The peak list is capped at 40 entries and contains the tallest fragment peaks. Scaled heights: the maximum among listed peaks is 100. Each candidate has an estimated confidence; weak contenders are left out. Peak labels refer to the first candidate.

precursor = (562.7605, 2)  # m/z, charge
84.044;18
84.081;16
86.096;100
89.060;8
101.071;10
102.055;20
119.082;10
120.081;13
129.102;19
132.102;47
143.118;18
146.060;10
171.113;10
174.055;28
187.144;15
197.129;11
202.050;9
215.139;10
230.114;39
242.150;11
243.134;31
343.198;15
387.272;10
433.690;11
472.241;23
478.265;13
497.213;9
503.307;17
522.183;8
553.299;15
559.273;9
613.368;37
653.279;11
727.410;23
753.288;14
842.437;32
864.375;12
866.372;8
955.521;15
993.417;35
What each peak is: y1 = 132.102, y6 = 653.279, b2 = 242.150, b3 = 343.198, b4 = 472.241, b9 = 993.417, a1 = 101.071, imm. E-H2O = 84.044, imm. L/I = 86.096, imm. E = 102.055, imm. F = 120.081
Putative IDs:
* QLTEDGDSFL, probability 0.90
Chemical formula: C48H73N11O20; Bonds covered: 4 of 9; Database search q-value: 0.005; Species: Homo sapiens
Probable co-eluting peptide: GLLDNPELRV (2+), giving b2 = 171.113, y3 = 387.272, y5 = 613.368, y6 = 727.410, y7 = 842.437, y8 = 955.521

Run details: In terms of species, the sample is from Homo sapiens. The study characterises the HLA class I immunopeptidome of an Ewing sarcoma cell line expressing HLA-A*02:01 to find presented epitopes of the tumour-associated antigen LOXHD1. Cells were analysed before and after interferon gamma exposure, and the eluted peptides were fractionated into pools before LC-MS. Recorded for this sample: run type: fraction series; strain: SK-N-MC expressing HLA-A*02:01; material: cells; health: Ewing sarcoma; treatment: interferon gamma; dose: 100 IU/mL; time: 24 h; extract: HLA class I peptides (bb7.2 immunoprecipitation); fraction: 4. Undigested sample; no protease applied. The peptide ions were fragmented by HCD; the mass spectrometer was Orbitrap Fusion.